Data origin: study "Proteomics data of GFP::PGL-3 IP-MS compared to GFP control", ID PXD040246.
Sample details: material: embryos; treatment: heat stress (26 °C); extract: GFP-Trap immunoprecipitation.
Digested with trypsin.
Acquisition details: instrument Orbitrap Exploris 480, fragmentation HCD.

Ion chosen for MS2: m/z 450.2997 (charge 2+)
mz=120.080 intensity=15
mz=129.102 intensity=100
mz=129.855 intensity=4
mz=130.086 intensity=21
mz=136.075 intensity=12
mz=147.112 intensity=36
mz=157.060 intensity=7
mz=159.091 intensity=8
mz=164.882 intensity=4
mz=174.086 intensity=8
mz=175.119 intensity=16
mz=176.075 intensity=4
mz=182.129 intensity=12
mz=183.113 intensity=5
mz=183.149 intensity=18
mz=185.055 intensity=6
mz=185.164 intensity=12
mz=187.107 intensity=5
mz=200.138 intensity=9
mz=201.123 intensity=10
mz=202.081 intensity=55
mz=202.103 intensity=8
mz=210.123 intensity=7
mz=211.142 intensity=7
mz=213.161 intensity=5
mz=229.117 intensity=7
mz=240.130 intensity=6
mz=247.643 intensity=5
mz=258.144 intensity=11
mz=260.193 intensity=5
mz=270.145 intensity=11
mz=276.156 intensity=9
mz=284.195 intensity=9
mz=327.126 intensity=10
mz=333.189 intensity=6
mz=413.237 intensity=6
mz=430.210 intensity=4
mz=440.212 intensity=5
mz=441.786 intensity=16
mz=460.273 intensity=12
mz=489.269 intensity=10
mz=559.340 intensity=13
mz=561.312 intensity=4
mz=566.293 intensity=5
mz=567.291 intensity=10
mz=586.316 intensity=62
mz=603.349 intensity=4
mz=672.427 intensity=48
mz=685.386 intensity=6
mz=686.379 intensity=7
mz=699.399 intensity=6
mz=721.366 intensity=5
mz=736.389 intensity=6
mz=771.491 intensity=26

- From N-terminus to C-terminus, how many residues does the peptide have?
  8 residues in total.

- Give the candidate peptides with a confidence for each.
  KVIVALEK
ID confidence: 99%

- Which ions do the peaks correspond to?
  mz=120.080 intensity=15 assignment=?
mz=129.102 intensity=100 assignment=y1-H2O
mz=129.855 intensity=4 assignment=?
mz=130.086 intensity=21 assignment=y1-NH3
mz=136.075 intensity=12 assignment=?
mz=147.112 intensity=36 assignment=y1
mz=157.060 intensity=7 assignment=?
mz=159.091 intensity=8 assignment=?
mz=164.882 intensity=4 assignment=?
mz=174.086 intensity=8 assignment=?
mz=175.119 intensity=16 assignment=?
mz=176.075 intensity=4 assignment=?
mz=182.129 intensity=12 assignment=?
mz=183.113 intensity=5 assignment=?
mz=183.149 intensity=18 assignment=?
mz=185.055 intensity=6 assignment=?
mz=185.164 intensity=12 assignment=?
mz=187.107 intensity=5 assignment=?
mz=200.138 intensity=9 assignment=?
mz=201.123 intensity=10 assignment=?
mz=202.081 intensity=55 assignment=?
mz=202.103 intensity=8 assignment=?
mz=210.123 intensity=7 assignment=?
mz=211.142 intensity=7 assignment=b2-NH3
mz=213.161 intensity=5 assignment=?
mz=229.117 intensity=7 assignment=?
mz=240.130 intensity=6 assignment=?
mz=247.643 intensity=5 assignment=?
mz=258.144 intensity=11 assignment=y2-H2O
mz=260.193 intensity=5 assignment=?
mz=270.145 intensity=11 assignment=?
mz=276.156 intensity=9 assignment=y2
mz=284.195 intensity=9 assignment=int IVA
mz=327.126 intensity=10 assignment=?
mz=333.189 intensity=6 assignment=?
mz=413.237 intensity=6 assignment=int VALE
mz=430.210 intensity=4 assignment=?
mz=440.212 intensity=5 assignment=?
mz=441.786 intensity=16 assignment=p-NH3++
mz=460.273 intensity=12 assignment=y4
mz=489.269 intensity=10 assignment=?
mz=559.340 intensity=13 assignment=y5
mz=561.312 intensity=4 assignment=?
mz=566.293 intensity=5 assignment=?
mz=567.291 intensity=10 assignment=?
mz=586.316 intensity=62 assignment=?
mz=603.349 intensity=4 assignment=?
mz=672.427 intensity=48 assignment=y6
mz=685.386 intensity=6 assignment=?
mz=686.379 intensity=7 assignment=?
mz=699.399 intensity=6 assignment=?
mz=721.366 intensity=5 assignment=?
mz=736.389 intensity=6 assignment=?
mz=771.491 intensity=26 assignment=y7

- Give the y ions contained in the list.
  y1, y2, y4, y5, y6 and y7.

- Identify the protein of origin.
  DZF domain-containing protein (CELE_R11H6.5, O62349), residues 89 to 96.

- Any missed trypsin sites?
  1, on the C-terminal side of K1.